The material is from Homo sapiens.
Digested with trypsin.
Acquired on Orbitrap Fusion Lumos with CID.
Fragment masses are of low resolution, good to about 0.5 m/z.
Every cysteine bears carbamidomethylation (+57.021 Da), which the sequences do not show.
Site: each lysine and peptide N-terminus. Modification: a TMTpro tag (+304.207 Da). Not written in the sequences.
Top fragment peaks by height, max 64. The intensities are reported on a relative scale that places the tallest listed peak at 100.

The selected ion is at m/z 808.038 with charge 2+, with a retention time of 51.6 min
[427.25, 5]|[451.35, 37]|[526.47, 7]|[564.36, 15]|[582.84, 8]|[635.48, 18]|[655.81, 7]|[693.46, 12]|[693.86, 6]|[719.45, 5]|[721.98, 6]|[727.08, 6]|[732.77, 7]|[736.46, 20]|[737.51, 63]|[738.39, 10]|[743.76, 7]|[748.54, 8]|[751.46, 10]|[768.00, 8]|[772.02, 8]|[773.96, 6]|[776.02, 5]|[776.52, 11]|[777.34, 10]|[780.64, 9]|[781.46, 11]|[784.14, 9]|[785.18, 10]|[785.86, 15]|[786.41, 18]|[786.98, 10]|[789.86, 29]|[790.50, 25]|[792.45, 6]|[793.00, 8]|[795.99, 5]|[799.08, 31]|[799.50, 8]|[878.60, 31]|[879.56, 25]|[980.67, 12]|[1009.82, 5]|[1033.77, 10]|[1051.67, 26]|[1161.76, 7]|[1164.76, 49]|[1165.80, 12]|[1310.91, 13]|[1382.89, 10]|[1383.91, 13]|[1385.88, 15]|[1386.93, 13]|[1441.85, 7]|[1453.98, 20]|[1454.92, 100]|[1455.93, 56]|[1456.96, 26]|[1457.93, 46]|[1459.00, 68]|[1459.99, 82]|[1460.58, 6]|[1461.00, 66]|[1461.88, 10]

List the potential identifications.
1. KAATALK (prob. 98%)

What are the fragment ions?
451.35  y1
526.47  b5^2
564.36  y2
582.84  b6^2
635.48  y3
719.45  y4-NH3
736.46  y4
737.51  b1
738.39  b1 iso1
780.64  a2
790.50  b2-H2O or y5-NH3
799.08  parent-H2O^2
878.60  y6
879.56  b3
980.67  b4
1051.67  b5
1164.76  b6
1165.80  b6 iso1

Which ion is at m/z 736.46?
m/z 736.46 is labelled y4, which refers to the last 4 residues (TALK), charge 1+.

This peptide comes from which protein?
Protein disulfide-isomerase A6 (PDIA6, Q15084), residues 67 to 73.

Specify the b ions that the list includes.
b1, b3, b4, b5 and b6.